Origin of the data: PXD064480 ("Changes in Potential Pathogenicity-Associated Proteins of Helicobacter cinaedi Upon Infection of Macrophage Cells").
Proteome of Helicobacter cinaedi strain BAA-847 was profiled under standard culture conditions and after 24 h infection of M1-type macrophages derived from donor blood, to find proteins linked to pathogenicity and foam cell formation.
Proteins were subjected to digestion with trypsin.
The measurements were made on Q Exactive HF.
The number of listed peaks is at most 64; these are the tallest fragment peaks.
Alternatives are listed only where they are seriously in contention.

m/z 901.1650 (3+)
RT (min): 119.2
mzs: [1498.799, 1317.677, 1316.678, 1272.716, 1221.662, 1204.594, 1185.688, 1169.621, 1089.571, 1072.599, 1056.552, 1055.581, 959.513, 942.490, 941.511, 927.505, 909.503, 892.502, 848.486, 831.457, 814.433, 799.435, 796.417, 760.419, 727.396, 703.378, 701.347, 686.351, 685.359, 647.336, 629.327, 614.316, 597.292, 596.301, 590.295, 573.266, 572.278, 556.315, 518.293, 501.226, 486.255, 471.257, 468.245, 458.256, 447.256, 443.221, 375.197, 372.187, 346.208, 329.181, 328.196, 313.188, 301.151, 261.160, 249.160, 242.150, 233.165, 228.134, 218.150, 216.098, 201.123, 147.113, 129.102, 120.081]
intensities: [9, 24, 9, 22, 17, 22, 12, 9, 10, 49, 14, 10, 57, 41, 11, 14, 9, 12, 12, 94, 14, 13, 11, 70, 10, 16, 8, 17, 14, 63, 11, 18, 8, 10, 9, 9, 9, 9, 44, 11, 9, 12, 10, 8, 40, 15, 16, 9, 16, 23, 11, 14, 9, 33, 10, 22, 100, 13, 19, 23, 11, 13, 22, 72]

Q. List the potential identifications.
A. FINTNLLNEKELSILQAIEATQAK - near certain, 99%

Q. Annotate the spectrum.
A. F immonium at 120.081, y1-H2O at 129.102, y1 at 147.113, y2-NH3 at 201.123, internal NT at 216.098, y2 at 218.150, internal IN at 228.134, a2 at 233.165, internal LQ at 242.150, b2 at 261.160, internal ATQ at 301.151, internal LQA at 313.188, y3-H2O at 328.196, y3-NH3 at 329.181, y3 at 346.208, internal NEK at 372.187, internal INTN at 443.221, y4 at 447.256, y9-H2O++ at 471.257, y5 at 518.293, b5-H2O at 572.278, b5-NH3 at 573.266, b5 at 590.295, y6-H2O at 629.327, y6 at 647.336, b6-NH3 at 686.351, b6 at 703.378, y7 at 760.419, b7-NH3 at 799.435, y8-NH3 at 814.433, y8 at 831.457, b16-NH3++ at 927.505, y9-H2O at 941.511, y9-NH3 at 942.490, y9 at 959.513, y10-NH3 at 1055.581, y10 at 1072.599, b10-H2O at 1169.621, y11 at 1185.688, y12 at 1272.716, b11 at 1316.678, b13-H2O at 1498.799